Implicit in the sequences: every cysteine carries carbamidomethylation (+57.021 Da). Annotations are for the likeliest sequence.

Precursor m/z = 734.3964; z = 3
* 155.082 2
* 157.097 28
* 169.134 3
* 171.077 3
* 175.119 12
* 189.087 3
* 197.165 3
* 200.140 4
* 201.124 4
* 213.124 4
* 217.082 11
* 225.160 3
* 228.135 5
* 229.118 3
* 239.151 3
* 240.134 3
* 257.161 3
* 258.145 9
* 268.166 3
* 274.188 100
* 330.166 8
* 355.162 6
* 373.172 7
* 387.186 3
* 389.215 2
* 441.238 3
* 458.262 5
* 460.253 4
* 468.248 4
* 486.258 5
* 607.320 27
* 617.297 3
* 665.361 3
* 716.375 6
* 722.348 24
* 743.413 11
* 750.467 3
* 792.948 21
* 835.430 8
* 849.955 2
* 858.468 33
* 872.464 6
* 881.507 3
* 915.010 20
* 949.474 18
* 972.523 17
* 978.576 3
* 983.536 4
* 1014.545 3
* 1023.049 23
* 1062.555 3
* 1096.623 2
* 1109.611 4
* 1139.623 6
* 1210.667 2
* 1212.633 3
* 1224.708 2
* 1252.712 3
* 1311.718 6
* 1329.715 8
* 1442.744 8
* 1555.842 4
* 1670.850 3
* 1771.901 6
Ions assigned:
| m/z | ion |
|---|---|
| 175.119 | y1 |
| 274.188 | y2 |
| 389.215 | y3 |
| 460.253 | y4 |
| 607.320 | y5 |
| 722.348 | y6 |
| 835.430 | y7 |
| 949.474 | y8 |
| 1062.555 | y9 |
| 1329.715 | y12 |
| 665.361 | y12++ |
| 743.413 | y13++ |
| 792.948 | y14++ |
| 858.468 | y15++ |
| 915.010 | y16++ |
| 972.523 | y17++ |
| 1023.049 | y18++ |
| 157.097 | b2 |
| 258.145 | b3 |
| 373.172 | b4 |
| 486.258 | b5 |
| 617.297 | b6 |
| 872.464 | b8 |
| 1139.623 | b11 |
| 1252.712 | b12 |
| 257.161 | y2-NH3 |
| 1311.718 | y12-H2O |
| 849.955 | y15-NH3++ |
| 240.134 | b3-H2O |
| 355.162 | b4-H2O |
| 468.248 | b5-H2O |
| 458.262 | a5 |
| 1224.708 | a12 |
| 155.082 | int. PG |
| 189.087 | int. TD-CO |
| 200.140 | int. IN-CO |
| 201.124 | int. VT |
| 217.082 | int. TD |
| 228.135 | int. IN |
| 229.118 | int. DL |
| 268.166 | int. PGL |
| 330.166 | int. TDL |
Best hit: GVTDLMVRPGLINLDFADVR - 99%
Error: -0.0 ppm; Explained intensity: 86%; Bond coverage: 16 of 19; Protein match: Cell division protein FtsZ (ftsZ, A1BAK7); Taxon: Paracoccus denitrificans; Neutral mass: 2200.167 Da

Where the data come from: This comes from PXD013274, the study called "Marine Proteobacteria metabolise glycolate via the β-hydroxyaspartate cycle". Taxonomy: Paracoccus denitrificans PD1222. Sample details: strain: PD1222; material: cells; time: mid-exponential phase; extract: SDS lysate, tryptic peptides (SP3). The peptides come from proteins digested with trypsin. Measured on Q Exactive.